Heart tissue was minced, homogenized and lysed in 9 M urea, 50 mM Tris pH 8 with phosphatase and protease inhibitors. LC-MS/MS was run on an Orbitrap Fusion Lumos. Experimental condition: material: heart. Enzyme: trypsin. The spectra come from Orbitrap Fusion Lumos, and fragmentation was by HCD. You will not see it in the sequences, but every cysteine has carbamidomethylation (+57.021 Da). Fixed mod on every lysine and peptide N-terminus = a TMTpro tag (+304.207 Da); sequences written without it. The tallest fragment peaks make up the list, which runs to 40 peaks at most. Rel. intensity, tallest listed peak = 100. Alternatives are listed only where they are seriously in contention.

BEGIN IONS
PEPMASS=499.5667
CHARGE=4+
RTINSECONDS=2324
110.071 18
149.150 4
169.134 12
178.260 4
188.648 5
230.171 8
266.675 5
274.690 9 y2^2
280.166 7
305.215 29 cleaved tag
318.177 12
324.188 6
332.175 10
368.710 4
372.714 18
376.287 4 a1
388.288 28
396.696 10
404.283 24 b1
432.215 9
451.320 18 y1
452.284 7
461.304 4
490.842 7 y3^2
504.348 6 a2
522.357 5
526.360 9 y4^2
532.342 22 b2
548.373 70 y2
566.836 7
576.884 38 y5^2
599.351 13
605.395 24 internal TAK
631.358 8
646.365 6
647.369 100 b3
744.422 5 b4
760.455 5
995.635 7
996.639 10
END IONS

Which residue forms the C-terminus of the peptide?
Lysine (K)

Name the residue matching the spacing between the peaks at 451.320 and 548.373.
A residue mass of 97.053, that of proline (P), matches the observed gap of 97.053.

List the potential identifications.
  VQDPVTAKPK: firm

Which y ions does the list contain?
y1, y2, y3, y4 and y5.